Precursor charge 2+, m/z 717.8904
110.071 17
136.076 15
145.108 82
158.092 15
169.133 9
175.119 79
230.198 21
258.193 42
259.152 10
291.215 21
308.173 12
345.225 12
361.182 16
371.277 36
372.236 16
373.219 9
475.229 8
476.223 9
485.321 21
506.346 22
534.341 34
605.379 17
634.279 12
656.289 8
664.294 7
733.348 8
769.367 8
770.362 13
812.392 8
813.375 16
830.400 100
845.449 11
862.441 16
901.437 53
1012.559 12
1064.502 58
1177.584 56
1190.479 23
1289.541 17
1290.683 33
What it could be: {"(+144.10)-ILYAPVGSEADR": 0.99}
PTMs: an iTRAQ 4-plex tag on the N-terminus; Mass error: +1.8 ppm; Explained intensity: 70%; Bonds covered: 8 of 11; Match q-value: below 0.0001; Protein's organism: Mus musculus; Neutral mass: 1433.766 Da
Assignments: 136.076 = immonium Y, 145.108 = tag ion, 158.092 = y1-NH3, 175.119 = y1, 230.198 = a1, 258.193 = b1, 361.182 = y3, 371.277 = b2, 506.346 = a3, 534.341 = b3, 605.379 = b4, 634.279 = y6, 733.348 = y7, 812.392 = y8-H2O, 813.375 = y8-NH3, 830.400 = y8, 901.437 = y9, 1064.502 = y10, 1177.584 = y11

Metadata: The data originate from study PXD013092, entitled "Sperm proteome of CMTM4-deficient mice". This one is from Mus musculus. Experimental condition: material: sperm; itraq mix: Cmtm4 knockout and wild type. Enzymatic digestion was performed using trypsin. Data were collected on Q Exactive.